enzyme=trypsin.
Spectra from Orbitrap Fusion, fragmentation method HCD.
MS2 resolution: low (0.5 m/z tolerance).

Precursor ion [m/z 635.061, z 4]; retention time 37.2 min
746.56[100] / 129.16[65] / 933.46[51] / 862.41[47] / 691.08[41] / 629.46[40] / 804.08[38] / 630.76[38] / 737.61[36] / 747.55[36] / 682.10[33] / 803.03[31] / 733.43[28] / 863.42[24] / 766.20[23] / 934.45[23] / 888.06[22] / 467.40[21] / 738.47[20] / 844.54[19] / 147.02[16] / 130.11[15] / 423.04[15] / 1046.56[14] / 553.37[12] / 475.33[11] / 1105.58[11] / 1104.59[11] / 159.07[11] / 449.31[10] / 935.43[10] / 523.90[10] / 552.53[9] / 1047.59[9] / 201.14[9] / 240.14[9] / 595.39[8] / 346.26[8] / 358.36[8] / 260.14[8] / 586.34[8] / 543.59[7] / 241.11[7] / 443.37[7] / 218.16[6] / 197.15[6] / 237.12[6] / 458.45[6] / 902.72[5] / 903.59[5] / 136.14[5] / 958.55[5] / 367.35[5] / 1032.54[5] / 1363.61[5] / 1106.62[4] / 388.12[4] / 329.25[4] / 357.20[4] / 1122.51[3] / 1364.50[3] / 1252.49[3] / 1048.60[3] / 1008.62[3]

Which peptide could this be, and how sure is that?
KLMEDRIAECSSQLAEEEEKAK, probability 99%

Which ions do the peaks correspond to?
147.02 y1 | 218.16 y2 | 346.26 y3 | 475.33 y4 | 733.43 y6 | 367.35 y6^2 | 862.41 y7 | 933.46 y8 | 467.40 y8^2 | 1046.56 y9 | 523.90 y9^2 | 766.20 y20^3 | 804.08 y21^3 | 595.39 b10^2 | 1363.61 b12 | 682.10 b12^2 | 746.56 b13^2 | 803.03 b14^2 | 129.16 y1-18 | 201.14 y2-17 | 329.25 y3-17 | 586.34 y5-18 | 737.61 b13-18^2 | 958.55 b17-18^2 | 630.76 precursor-18^4 | 863.42 y7 M+1 | 934.45 y8 M+1 | 1047.59 y9 M+1 | 1364.50 b12 M+1

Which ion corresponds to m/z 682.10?
Ion b12^2 is the peak at m/z 682.10: the first 12 residues (KLMEDRIAECSS), charge 2+.